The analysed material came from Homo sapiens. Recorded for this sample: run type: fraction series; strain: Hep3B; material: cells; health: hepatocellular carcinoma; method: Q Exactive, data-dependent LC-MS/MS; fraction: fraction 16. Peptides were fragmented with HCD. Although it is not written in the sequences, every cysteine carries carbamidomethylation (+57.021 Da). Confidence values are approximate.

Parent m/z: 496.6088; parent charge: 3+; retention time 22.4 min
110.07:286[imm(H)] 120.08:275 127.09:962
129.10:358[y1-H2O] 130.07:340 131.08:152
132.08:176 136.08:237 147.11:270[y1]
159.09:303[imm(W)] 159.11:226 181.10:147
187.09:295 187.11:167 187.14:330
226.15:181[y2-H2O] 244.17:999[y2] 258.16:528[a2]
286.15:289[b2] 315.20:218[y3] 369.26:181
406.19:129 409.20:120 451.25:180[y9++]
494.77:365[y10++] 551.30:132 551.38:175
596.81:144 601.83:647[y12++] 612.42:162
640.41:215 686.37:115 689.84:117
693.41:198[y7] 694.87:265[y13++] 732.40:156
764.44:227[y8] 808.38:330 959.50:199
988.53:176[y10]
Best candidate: VWTISHAGHALAPK
Confidence in the match: 99%
Also possible: n/a
Modifications: none; Molecular formula: C69H106N20O17; Theoretical neutral mass: 1486.8045 Da; Error: +0.1 ppm; Matched intensity: 50%; Protein's organism: Homo sapiens; Neutral mass: 1486.805 Da; Order not fixed by the main ion series: T3-I4, G8-L11